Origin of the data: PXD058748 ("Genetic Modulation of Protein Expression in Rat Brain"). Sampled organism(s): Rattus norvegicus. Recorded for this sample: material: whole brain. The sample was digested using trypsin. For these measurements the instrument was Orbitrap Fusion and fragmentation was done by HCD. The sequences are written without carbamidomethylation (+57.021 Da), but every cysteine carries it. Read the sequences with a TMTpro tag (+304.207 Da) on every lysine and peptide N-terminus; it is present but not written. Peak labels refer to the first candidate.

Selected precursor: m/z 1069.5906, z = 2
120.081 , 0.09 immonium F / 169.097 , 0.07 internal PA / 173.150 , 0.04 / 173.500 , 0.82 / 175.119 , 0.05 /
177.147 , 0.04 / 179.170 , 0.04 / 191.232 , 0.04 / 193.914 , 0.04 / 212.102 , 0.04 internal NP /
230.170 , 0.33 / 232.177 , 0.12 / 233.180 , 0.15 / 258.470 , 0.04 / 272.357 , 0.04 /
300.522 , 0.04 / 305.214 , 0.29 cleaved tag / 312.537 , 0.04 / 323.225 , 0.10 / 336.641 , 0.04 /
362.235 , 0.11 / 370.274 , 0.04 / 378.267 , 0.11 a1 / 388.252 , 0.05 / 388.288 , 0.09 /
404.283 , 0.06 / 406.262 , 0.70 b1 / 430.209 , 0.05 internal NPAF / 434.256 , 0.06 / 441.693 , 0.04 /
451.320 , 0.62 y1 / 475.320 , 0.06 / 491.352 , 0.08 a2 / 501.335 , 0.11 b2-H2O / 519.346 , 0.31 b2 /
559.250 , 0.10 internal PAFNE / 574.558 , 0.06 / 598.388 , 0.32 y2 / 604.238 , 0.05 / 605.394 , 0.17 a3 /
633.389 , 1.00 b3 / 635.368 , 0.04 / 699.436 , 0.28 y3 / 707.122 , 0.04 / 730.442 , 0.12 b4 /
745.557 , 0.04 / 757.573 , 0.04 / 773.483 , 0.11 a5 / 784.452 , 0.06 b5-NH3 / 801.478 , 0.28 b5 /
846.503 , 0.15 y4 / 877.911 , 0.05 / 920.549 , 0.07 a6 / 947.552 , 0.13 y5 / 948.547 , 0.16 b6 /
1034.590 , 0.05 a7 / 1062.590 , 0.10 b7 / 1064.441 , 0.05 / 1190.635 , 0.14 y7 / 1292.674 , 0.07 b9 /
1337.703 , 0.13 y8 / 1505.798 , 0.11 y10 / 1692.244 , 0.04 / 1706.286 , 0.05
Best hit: TLNPAFNETFTFK
Chance of being right: 99%
Mods: only the fixed ones | Molecular formula: C88[13C]14H154N18[15N]4O27 | Error: -1.8 ppm | Bond coverage: 12 of 12 | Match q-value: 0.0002 | Protein: Synaptotagmin-2 (Syt2, P29101) | Residues: 202-214 | Neutral mass: 2137.167 Da | Residues the ladder does not order: none